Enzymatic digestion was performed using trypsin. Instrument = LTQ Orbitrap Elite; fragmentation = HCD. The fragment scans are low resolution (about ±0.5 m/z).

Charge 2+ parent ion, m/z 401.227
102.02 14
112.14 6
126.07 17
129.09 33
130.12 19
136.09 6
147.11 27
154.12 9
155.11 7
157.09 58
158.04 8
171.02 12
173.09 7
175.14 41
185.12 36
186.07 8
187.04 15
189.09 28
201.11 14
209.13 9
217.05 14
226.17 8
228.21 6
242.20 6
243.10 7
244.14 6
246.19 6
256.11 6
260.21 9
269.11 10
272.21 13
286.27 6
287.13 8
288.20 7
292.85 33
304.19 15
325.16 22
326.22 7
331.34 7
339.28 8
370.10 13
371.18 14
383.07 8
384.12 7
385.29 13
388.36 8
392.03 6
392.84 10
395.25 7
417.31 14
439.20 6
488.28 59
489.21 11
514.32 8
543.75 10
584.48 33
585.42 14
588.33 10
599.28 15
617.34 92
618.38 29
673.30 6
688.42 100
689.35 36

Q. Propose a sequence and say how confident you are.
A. LAEALER
Estimated probability: 90%
Other possibilities: IAEAIER - 5%
The sequence fits with Ile and with Leu.

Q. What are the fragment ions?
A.
688.42 y6
617.34 y5
488.28 y4
157.09 a2 or y1-H2O
175.14 y1
185.12 b2
689.35 y6 M+1
618.38 y5 M+1
304.19 y2
417.31 y3
385.29 b4
489.21 y4 M+1
287.13 y2-NH3

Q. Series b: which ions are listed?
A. b2 and b4.

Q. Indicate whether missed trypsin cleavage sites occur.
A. No missed cleavages.

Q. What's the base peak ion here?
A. The peak at m/z 688.42 is y6: the last 6 residues (AEALER), charge 1+.

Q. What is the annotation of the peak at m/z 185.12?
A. m/z 185.12 is identified as b2, representing the first 2 residues (LA), charge 1+.